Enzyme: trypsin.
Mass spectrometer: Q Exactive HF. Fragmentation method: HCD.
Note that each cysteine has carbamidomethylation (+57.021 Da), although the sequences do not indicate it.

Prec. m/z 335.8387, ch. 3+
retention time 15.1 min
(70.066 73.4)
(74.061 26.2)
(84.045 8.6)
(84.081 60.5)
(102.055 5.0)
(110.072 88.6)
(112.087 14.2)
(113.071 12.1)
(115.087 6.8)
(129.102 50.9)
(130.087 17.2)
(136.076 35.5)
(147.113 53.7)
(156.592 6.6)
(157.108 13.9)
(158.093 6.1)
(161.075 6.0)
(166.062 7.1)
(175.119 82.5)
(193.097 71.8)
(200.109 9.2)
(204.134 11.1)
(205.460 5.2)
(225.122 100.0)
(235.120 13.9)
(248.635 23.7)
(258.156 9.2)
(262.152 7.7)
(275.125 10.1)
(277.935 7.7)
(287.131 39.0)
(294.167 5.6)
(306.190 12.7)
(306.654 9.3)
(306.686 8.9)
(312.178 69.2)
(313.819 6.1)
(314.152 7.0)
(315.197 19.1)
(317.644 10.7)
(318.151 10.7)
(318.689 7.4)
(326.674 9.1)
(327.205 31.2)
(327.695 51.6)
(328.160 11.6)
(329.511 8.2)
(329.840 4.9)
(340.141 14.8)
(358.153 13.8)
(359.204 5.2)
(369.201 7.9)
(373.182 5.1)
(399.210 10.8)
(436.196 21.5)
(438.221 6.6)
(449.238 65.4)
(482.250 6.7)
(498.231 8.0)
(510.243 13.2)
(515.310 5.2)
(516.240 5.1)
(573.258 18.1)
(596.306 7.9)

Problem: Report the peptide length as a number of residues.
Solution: 8 residues in total.

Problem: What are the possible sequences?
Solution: SREHPHSR (prob. 99%)

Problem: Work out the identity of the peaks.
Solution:
H immonium: 110.072
y1: 175.119
P immonium: 70.066
y4++: 248.635
R-NH3 immonium: 112.087
y1-H2O: 157.108
b4: 510.243
y3: 399.210
y3++: 200.109
E-H2O immonium: 84.045
y2: 262.152
a4: 482.250
y1-NH3: 158.093
b3: 373.182
E immonium: 102.055

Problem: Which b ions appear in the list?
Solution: b3 and b4.